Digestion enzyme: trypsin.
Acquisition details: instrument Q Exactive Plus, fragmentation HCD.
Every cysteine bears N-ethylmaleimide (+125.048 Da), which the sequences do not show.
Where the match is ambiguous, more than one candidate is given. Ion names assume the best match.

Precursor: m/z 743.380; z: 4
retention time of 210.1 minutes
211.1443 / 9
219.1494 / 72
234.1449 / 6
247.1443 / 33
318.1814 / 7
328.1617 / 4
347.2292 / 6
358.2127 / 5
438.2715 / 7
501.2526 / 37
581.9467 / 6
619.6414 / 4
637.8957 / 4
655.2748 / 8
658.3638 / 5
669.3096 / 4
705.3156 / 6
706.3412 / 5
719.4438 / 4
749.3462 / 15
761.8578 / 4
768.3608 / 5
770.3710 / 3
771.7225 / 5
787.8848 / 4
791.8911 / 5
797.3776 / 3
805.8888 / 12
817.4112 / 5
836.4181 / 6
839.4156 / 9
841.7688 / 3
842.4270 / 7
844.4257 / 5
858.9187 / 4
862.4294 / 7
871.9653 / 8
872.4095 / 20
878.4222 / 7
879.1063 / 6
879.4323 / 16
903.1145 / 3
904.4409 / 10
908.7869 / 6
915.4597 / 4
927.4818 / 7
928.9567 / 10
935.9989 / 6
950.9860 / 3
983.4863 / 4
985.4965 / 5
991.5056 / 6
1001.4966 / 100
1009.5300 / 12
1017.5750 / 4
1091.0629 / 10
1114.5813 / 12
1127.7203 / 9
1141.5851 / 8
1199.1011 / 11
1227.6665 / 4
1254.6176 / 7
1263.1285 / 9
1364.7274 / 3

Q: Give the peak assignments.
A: 234.1449 (y2); 347.2292 (y3); 817.4112 (y6); 904.4409 (y7); 1001.4966 (y8); 501.2526 (y8(2+)); 1114.5813 (y9); 1227.6665 (y10); 1364.7274 (y11); 871.9653 (y15(2+)); 935.9989 (y16(2+)); 1009.5300 (y17(2+)); 1091.0629 (y18(2+)); 1141.5851 (y19(2+)); 1199.1011 (y20(2+)); 1263.1285 (y21(2+)); 842.4270 (y21(3+)); 908.7869 (y23(3+)); 247.1443 (b2); 318.1814 (b3); 768.3608 (b13(2+)); 872.4095 (b15(2+)); 581.9467 (b15(3+)); 928.9567 (b16(2+)); 619.6414 (b16(3+)); 985.4965 (b17(2+)); 983.4863 (y8-18); 927.4818 (y16-17(2+)); 1254.6176 (y21-17(2+)); 219.1494 (a2); 211.1443 (internal-IP); 328.1617 (internal-AQQ); 655.2748 (internal-PSCLE)

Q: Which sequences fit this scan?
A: FVAQQDTYFQGHLAHLIPSCLELSK
Probability: 90%

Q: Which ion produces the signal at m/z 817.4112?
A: For m/z 817.4112, the assignment is y6: the last 6 residues (CLELSK), charge 1+.

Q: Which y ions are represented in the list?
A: y2, y3, y6, y7, y8, y9, y10, y11, y15, y16, y17, y18, y19, y20, y21 and y23.

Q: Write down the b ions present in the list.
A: b2, b3, b13, b15, b16 and b17.

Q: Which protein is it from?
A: MMS19 nucleotide excision repair protein (Mms19, Q95U54), residues 865 to 889.